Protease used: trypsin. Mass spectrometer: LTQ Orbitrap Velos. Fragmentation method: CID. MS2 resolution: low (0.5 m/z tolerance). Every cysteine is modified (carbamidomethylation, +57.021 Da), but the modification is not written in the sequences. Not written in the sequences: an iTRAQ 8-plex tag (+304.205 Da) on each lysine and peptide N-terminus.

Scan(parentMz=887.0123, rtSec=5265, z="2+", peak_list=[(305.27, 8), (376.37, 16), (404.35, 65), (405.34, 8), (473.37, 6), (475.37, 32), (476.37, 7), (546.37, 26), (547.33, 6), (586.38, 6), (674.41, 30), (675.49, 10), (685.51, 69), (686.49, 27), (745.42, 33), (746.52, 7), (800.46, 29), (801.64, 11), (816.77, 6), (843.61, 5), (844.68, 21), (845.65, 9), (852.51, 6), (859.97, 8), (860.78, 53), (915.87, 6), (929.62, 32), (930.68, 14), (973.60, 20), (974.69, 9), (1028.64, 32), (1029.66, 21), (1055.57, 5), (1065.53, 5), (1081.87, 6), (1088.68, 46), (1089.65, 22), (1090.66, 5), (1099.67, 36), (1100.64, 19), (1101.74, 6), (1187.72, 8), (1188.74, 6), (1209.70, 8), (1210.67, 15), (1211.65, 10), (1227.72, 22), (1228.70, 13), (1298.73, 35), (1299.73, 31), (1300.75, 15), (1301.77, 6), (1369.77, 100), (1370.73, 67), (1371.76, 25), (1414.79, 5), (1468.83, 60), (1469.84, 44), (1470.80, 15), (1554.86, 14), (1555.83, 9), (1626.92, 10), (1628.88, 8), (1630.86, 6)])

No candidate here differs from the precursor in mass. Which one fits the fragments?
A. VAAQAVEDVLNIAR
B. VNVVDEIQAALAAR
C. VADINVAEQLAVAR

A, that is, VAAQAVEDVLNIAR. b and y ions with a match: 21 for A, 3 for B and 5 for C.

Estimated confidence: 0.99
Annotated peaks:
mz,ion
376.37,a1
404.35,b1
405.34,b1 M+1
473.37,y4
475.37,b2
476.37,b2 M+1
546.37,b3
547.33,b3 M+1
586.38,y5
674.41,b4
675.49,b4 M+1
685.51,y6
686.49,y6 M+1
745.42,b5
746.52,b5 M+1
800.46,y7
801.64,y7 M+1
844.68,b6
845.65,b6 M+1
929.62,y8
930.68,y8 M+1
973.60,b7
974.69,b7 M+1
1028.64,y9
1029.66,y9 M+1
1088.68,b8
1089.65,b8 M+1
1099.67,y10
1100.64,y10 M+1
1187.72,b9
1188.74,b9 M+1
1209.70,y11-H2O
1210.67,y11-NH3
1211.65,y11-NH3 M+1
1227.72,y11
1228.70,y11 M+1
1298.73,y12
1299.73,y12 M+1
1369.77,y13
1370.73,y13 M+1
1414.79,b11